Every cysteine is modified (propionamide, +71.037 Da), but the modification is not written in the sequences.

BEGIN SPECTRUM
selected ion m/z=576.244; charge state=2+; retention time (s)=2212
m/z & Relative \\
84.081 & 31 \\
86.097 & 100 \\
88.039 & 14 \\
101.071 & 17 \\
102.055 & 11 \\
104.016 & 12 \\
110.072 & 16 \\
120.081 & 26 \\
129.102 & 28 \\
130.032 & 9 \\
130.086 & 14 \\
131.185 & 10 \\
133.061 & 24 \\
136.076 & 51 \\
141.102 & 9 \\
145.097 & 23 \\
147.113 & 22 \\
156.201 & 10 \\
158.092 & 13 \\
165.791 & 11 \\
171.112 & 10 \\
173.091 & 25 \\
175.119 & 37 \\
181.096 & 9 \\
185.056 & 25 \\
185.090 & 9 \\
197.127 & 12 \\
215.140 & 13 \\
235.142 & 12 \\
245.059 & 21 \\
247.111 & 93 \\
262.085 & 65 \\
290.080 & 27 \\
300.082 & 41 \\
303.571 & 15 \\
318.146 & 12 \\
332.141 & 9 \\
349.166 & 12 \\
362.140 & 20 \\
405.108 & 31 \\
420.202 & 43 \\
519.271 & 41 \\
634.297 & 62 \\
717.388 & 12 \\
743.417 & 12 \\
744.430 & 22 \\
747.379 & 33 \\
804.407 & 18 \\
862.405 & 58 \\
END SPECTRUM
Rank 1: DCDLDVACR
Estimated probability: 99%
PTMs: only the fixed ones
Molecular formula: C44H74N14O18S2
Monoisotopic mass: 1150.4747 Da
Intensity explained: 44%
Bond coverage: 7 of 8
Protein: Aldehyde dehydrogenase family 3 member A2 (ALDH3A2, A0A3Q1LJ52)
Residues: 264-272
Organism: Bos taurus
Order taken from the database: D1-C2
Peak assignments:
y1	175.119
y2	349.166
y3	420.202
y4	519.271
y5	634.297
y6	747.379
y7	862.405
b2	290.080
b3	405.108
y1-NH3	158.092
y2-NH3	332.141
a1	88.039
a2	262.085
internal VA	171.112
imm(L/I)	86.097

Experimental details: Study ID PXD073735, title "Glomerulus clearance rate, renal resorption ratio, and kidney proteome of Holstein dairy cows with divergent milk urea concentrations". Sample origin: Bos taurus. Sample conditions: strain: German Holstein; material: kidney cortex and medulla; medium: total mixed ration, 15% crude protein. The peptides come from proteins digested with trypsin. MS instrument: Q Exactive HF.